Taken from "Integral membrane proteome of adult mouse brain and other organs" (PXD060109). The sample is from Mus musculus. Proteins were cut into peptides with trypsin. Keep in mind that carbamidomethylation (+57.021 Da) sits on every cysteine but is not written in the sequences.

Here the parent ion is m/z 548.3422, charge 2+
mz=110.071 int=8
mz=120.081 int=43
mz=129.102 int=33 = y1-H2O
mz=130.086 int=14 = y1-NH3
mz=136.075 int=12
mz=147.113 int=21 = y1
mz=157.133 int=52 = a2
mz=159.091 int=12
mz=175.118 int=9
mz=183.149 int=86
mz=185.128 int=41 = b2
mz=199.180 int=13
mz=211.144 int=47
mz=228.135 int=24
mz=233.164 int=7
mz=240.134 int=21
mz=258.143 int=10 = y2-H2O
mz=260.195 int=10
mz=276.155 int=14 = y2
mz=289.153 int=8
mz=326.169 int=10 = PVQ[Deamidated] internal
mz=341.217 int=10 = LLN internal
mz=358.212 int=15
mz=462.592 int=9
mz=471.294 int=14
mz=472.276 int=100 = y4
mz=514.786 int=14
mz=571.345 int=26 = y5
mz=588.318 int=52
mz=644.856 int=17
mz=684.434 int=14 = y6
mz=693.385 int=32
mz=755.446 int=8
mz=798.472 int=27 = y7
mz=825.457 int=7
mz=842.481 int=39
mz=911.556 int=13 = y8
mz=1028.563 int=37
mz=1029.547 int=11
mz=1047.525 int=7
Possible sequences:
#1 ALLNLVPVQ[Deamidated]K (very high)
Modified residues: deamidation on Q9
Elemental formula: C51H90N12O14
Calculated monoisotopic mass: 1094.6699 Da
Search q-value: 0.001
Protein: Band 3 anion transport protein (Slc4a1, P04919)
Position in protein: 344-353
Organism: Mus musculus